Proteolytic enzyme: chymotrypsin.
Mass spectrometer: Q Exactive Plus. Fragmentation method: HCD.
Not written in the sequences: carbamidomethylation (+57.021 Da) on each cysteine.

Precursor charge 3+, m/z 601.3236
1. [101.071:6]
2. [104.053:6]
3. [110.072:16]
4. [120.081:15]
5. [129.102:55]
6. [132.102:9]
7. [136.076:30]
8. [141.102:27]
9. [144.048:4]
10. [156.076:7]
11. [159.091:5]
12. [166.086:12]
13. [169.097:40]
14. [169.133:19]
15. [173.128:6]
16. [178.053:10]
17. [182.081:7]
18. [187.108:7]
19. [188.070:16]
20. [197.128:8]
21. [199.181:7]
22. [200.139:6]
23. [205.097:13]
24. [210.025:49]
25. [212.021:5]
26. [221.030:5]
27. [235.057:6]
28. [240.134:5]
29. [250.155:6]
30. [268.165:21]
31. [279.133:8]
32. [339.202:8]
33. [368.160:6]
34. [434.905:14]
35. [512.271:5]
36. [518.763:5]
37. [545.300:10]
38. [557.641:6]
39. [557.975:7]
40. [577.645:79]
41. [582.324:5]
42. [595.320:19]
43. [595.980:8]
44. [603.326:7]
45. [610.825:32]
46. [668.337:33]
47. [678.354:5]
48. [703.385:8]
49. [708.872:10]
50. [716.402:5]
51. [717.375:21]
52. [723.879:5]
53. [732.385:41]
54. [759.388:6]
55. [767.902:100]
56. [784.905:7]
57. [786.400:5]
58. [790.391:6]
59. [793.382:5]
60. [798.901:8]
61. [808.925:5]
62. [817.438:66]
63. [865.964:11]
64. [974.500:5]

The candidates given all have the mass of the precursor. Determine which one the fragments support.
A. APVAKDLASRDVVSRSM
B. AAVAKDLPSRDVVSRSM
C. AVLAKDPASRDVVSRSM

Selected: A, APVAKDLASRDVVSRSM. The number of matched b and y ions is 13 for A, 4 for B and 4 for C.

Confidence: high, 99%
Peak annotations: 104.053 -> Imm-M, 141.102 -> a2, 169.097 -> b2, 169.133 -> PV-CO internal, 187.108 -> VS internal, 197.128 -> PV internal, 200.139 -> AK internal, 250.155 -> b3-H2O, 268.165 -> b3, 339.202 -> b4, 512.271 -> y14+++, 518.763 -> y9++, 577.645 -> y16+++, 582.324 -> b6, 595.320 -> parent-H2O+++, 610.825 -> y11++, 668.337 -> y12++, 678.354 -> y6, 723.879 -> y13-NH3++, 732.385 -> y13++, 759.388 -> y14-NH3++, 767.902 -> y14++, 793.382 -> y7, 808.925 -> y15-NH3++, 817.438 -> y15++, 865.964 -> y16++